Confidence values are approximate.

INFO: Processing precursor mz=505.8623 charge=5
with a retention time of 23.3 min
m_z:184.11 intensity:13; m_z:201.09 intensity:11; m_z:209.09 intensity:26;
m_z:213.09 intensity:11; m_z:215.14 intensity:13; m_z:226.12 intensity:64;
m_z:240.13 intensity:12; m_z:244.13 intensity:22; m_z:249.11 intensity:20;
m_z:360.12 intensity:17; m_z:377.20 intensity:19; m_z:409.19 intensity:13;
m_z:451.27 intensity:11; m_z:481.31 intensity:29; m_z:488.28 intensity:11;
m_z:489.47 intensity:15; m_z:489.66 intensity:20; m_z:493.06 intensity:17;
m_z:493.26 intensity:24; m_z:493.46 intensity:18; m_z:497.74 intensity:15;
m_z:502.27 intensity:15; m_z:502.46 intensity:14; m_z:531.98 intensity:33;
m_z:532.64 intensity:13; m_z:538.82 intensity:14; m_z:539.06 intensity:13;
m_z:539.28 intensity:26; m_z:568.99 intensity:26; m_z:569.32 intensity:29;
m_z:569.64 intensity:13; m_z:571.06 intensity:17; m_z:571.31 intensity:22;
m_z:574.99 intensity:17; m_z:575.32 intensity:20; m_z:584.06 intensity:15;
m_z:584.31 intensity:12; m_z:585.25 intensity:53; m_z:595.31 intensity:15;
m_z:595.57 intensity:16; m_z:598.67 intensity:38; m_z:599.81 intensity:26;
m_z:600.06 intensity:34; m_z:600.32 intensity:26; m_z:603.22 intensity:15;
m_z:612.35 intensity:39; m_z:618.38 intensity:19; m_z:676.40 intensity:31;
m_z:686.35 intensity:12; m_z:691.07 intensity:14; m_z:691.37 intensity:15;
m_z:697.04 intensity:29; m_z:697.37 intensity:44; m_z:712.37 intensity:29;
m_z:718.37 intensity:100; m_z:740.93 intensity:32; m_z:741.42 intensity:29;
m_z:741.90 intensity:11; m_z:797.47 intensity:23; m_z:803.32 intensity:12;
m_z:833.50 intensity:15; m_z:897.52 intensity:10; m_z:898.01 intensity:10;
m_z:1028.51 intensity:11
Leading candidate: (ac)-SDKPDM(ox)AEIEKFDKSKLKKTE
Confidence in the match: 0.99
PTMs: acetylation on the N-terminus and oxidation on M6; Chemical formula: C109H181N27O39S; Backbone bonds with an ion: 14 of 20; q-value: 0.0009; Protein: Thymosin beta-4 (TMSB4X, P62328); Protein positions: 2-22; Protein's organism: Homo sapiens; Observed mass: 2524.275 Da; Residues whose order the peaks leave open: S1-K3, P4-D5, S15-K16, L17-K18, T20-E21
Matched peaks: 249.11 [y2], 377.20 [y3], 451.27 [y11³⁺], 481.31 [y8²⁺], 488.28 [y4-NH3], 493.06 [precursor-CH4SO⁵⁺], 493.26 [precursor-CH4SO⁵⁺ isotope], 493.46 [precursor-CH4SO⁵⁺ 2nd isotope], 502.27 [precursor-H2O⁵⁺], 502.46 [precursor-NH3⁵⁺], 531.98 [y13³⁺], 538.82 [y9²⁺], 574.99 [y14³⁺], 575.32 [y14³⁺ isotope], 585.25 [b5], 598.67 [y15³⁺], 612.35 [y10²⁺], 618.38 [y5], 676.40 [y11²⁺], 718.37 [y18³⁺], 740.93 [y12²⁺], 797.47 [y13²⁺], 803.32 [b7], 833.50 [y7], 897.52 [y15²⁺]

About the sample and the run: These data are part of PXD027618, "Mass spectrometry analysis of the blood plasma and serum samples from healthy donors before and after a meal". The biological material was derived from Homo sapiens. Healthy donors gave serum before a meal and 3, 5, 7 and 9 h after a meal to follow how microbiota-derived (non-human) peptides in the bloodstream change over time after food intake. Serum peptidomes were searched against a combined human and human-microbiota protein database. Sample details: material: blood serum; clinical group: healthy; extract: endogenous peptides (below 10 kDa ultrafiltrate, C18 desalted). Note that the peptides were measured with no protease digestion. The instrument in this experiment was Q Exactive HF.